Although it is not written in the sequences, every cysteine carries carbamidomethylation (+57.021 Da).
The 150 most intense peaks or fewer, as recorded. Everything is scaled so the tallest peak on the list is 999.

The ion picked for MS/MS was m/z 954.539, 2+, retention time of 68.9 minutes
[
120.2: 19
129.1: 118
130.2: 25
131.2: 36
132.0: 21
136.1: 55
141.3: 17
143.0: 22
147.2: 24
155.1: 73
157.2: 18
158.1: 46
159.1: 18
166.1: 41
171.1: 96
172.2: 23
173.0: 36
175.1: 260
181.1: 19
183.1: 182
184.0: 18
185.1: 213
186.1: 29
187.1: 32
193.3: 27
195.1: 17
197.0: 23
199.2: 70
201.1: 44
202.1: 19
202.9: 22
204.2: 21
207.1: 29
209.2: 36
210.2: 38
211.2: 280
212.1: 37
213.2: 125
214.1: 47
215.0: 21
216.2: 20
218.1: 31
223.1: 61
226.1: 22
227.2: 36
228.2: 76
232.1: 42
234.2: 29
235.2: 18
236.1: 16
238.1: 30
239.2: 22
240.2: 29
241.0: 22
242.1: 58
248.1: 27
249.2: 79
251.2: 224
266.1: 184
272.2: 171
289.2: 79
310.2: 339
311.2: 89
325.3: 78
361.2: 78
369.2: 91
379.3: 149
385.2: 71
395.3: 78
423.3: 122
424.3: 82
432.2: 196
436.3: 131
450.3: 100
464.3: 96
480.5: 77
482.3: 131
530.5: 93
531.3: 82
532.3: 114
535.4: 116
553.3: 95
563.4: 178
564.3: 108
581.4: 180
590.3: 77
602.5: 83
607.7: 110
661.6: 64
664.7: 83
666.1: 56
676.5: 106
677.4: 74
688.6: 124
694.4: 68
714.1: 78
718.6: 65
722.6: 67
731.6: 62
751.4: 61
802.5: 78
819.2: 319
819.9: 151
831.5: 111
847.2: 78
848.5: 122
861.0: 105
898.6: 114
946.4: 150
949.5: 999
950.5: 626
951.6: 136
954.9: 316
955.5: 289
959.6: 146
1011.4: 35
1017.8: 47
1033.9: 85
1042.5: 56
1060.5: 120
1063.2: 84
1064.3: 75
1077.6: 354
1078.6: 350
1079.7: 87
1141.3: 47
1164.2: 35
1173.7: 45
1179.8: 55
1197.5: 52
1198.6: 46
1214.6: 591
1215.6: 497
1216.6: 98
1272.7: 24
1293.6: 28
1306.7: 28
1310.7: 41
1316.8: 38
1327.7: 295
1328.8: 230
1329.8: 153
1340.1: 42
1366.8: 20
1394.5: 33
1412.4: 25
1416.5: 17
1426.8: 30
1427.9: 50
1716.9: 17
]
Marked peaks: 175.1 = y1+, 289.2 = y2+, 602.5 = y5+, 949.5 = y8+, 1077.6 = y9+, 1214.6 = y10+, 1327.7 = y11+, 664.7 = y11++, 1426.8 = y12+, 819.2 = y14++, 171.1 = b2+, 272.2 = b3+, 369.2 = b4+, 482.3 = b5+, 581.4 = b6+, 694.4 = b7+, 831.5 = b8+, 959.6 = b9+, 1306.7 = b12+, 157.2 = y1-H2O+, 158.1 = y1-NH3+, 385.2 = y3-NH3+, 1060.5 = y9-NH3+, 1197.5 = y10-NH3+, 1310.7 = y11-NH3+, 464.3 = b5-H2O+, 563.4 = b6-H2O+, 676.5 = b7-H2O+, 1716.9 = b16-NH3+, 553.3 = a6+, 136.1 = immonium Y, 950.5 = y8+ 13C, 1198.6 = y10-NH3+ 13C, 1215.6 = y10+ 13C, 1328.8 = y11+ 13C
Putative peptide: LGTPLVIHQPSYSLLNR
Estimated probability: 99%
Matched intensity: 42%
Bonds covered: 11 of 16
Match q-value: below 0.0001
Order not shown by the fragments: L1-G2, P10-Y12, S13-L15

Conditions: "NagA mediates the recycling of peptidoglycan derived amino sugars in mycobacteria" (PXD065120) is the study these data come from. The biological source of the sample is Mycolicibacterium smegmatis. Recorded for this sample: material: whole cells; medium: Middlebrook 7H9; time: mid-exponential phase (OD600 0.8); genotype: nagA deletion mutant. enzyme=trypsin. Instrument: Orbitrap Fusion. Fragment tolerance: 0.5 m/z.